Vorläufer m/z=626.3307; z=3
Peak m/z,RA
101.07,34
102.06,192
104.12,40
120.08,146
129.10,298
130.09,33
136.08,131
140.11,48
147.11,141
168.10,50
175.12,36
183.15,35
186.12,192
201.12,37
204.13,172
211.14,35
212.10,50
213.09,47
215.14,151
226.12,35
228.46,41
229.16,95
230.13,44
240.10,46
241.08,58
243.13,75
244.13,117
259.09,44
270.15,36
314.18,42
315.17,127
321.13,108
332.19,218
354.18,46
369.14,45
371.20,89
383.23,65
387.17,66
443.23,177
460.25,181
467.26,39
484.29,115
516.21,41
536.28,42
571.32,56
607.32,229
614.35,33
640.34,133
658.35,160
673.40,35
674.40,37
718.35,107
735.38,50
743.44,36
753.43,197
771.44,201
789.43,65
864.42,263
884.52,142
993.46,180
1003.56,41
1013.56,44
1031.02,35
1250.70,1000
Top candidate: [Carbamidomethyl]-NAKISSLLEEQFQQGK [40%]; else NAK[Carbamidomethyl]ISSLLEEQFQQGK [30%]
Measured neutral mass: 1875.970 Da
Annotation, assuming the first: 147.11 = y1, 204.13 = y2, 332.19 = y3, 460.25 = y4, 607.32 = y5, 735.38 = y6, 864.42 = y7, 993.46 = y8, 371.20 = b3, 484.29 = b4, 571.32 = b5, 658.35 = b6, 771.44 = b7, 884.52 = b8, 1013.56 = b9, 129.10 = y1-H2O, 130.09 = y1-NH3, 186.12 = y2-H2O, 314.18 = y3-H2O, 315.17 = y3-NH3, 443.23 = y4-NH3, 718.35 = y6-NH3, 354.18 = b3-NH3, 467.26 = b4-NH3, 640.34 = b6-H2O, 753.43 = b7-H2O, 743.44 = a7, 201.12 = internal-IS, 215.14 = internal-LE-CO, 241.08 = internal-EE-H2O, 243.13 = internal-LE, 259.09 = internal-EE, 101.07 = imm Q, 102.06 = imm E, 120.08 = imm F

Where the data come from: Sample: Mus musculus. The proteins were cleaved with trypsin. These spectra were measured on Q Exactive HF. These are deconvoluted peaks, so an ion of higher charge, the precursor included, can appear at its 1+ m/z.